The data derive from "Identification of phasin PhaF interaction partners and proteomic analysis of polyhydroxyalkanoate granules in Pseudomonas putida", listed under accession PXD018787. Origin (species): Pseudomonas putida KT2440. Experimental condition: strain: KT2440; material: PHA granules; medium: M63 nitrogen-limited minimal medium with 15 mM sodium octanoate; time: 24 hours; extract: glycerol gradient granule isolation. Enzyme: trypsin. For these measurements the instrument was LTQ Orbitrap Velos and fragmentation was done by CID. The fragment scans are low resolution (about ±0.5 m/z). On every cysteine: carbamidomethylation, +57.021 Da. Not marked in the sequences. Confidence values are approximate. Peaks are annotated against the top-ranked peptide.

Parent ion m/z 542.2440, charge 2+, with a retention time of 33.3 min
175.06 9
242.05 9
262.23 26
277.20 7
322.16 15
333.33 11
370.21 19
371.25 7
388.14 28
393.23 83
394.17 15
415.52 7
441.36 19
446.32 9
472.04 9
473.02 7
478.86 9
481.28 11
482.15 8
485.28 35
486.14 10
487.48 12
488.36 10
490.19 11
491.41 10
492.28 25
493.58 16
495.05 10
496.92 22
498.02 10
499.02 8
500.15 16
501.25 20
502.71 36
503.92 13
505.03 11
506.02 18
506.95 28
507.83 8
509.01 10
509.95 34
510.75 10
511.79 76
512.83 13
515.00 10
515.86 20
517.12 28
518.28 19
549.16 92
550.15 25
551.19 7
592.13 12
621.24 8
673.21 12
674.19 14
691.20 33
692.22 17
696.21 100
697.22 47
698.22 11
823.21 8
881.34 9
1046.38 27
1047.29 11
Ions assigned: 322.16: y2, 393.23: y3, 492.28: y4, 549.16: y5, 696.21: y6, 881.34: y8, 441.36: y8++, 388.14: b4, 592.13: b6, 691.20: b7, 242.05: b3-H2O, 370.21: b4-H2O, 517.12: b5-H2O, 673.21: b7-H2O, 674.19: b7-NH3, 175.06: y1 or a2, 394.17: y3 13C, 550.15: y5 13C, 692.22: b7 13C, 697.22: y6 13C
Sequences that fit:
1. DSGQFGVAM[+15.9949]R (99%)
PTMs: oxidation on M9; Formula: C44H70N14O16S; Monoisotopic mass: 1082.4815 Da; Matched intensity: 47%; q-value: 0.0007; From protein: Adhesin (PP_0765, Q88PT3); Position in protein: 296-305; Protein's organism: Pseudomonas putida; Precursor neutral mass: 1082.473 Da; Order taken from the database: D1-S2, G3-Q4, M9-R10